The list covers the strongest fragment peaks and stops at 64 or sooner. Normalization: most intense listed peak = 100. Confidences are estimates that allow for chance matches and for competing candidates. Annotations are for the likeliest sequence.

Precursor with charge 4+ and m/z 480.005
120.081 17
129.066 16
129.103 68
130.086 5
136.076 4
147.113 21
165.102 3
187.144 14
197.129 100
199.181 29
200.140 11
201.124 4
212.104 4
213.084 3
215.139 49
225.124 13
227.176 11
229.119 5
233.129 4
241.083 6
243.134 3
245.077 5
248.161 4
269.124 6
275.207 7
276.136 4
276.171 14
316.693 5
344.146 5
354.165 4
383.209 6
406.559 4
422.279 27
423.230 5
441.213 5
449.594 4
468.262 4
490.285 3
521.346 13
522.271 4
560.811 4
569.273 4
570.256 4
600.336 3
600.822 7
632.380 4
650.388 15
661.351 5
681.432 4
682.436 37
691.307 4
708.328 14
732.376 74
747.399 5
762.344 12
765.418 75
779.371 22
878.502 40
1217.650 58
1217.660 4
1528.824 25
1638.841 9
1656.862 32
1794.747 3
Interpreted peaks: [(147.113, "y1"), (275.207, "y2"), (422.279, "y3"), (521.346, "y4"), (650.388, "y5"), (765.418, "y6"), (383.209, "y6^2+"), (878.502, "y7"), (560.811, "y10^2+"), (1217.650, "y11"), (406.559, "y11^3+"), (243.134, "b2"), (129.103, "y1-H2O"), (130.086, "y1-NH3"), (632.380, "y5-H2O"), (316.693, "y5-H2O^2+"), (747.399, "y6-H2O"), (600.336, "y11-H2O^2+"), (600.822, "y11-NH3^2+"), (1528.824, "y14-NH3"), (1656.862, "y15-H2O"), (225.124, "b2-H2O"), (354.165, "b3-H2O"), (215.139, "a2"), (129.066, "int. GA"), (200.140, "int. AK"), (201.124, "int. LD-CO"), (212.104, "int. PN"), (229.119, "int. LD"), (245.077, "int. DE"), (269.124, "int. PNG"), (276.171, "int. FK"), (344.146, "int. DEV"), (120.081, "F immonium")]
Possible identities: {"EIEEAKPNGALDEVFKK": "99%"}
Mods: none | Chemical formula: C85H137N21O29 | Monoisotopic mass: 1915.9891 Da | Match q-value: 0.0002 | Observed mass: 1915.991 Da

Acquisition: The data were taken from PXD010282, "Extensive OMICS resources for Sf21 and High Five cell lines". The study covers Spodoptera frugiperda and Trichoplusia ni. The enzyme used for digestion was trypsin. Note that fragments of known charge are reported as if singly charged.